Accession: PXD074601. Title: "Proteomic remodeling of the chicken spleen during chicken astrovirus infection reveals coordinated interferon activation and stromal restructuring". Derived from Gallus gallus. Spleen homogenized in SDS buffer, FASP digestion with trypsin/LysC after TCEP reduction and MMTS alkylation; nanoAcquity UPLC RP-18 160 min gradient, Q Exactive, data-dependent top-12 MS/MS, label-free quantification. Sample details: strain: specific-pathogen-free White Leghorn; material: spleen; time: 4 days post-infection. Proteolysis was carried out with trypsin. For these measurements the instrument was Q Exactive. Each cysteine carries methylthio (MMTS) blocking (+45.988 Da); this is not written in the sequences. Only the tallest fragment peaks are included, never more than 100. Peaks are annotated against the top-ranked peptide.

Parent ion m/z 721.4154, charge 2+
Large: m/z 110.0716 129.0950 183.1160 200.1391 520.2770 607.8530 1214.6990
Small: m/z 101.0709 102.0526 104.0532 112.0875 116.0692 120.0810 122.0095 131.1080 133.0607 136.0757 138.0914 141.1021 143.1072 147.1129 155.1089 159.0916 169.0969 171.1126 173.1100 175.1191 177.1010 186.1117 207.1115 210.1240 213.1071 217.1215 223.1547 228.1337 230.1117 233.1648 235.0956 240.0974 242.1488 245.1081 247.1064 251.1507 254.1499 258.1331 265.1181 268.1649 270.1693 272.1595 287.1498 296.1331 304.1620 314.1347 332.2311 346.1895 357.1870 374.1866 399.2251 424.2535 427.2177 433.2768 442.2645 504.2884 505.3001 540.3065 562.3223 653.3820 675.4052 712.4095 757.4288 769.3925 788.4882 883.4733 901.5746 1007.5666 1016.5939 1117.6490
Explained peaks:
m/z 147.1129: y1
m/z 332.2311: y3
m/z 433.2768: y4
m/z 562.3223: y5
m/z 675.4052: y6
m/z 788.4882: y7
m/z 901.5746: y8
m/z 1016.5939: y9
m/z 1117.6490: y10
m/z 1214.6990: y11
m/z 607.8530: y11 2+
m/z 228.1337: b2
m/z 210.1240: b2-H2O
m/z 101.0709: a1
m/z 200.1391: a2
m/z 712.4095: precursor-H2O 2+
m/z 314.1347: internal PTD
m/z 427.2177: internal PTDL
m/z 540.3065: internal PTDLL
Best match: QVPTDLLLETGKK [0.99]
Mass error: -1.8 ppm; Matched intensity: 50%; Protein match: Albumin (ALB, P19121); Residues: 445-457; Neutral mass: 1440.816 Da; Termini: one end was not made by the enzyme; Stretches of unproven order: Q1-V2, G11-K12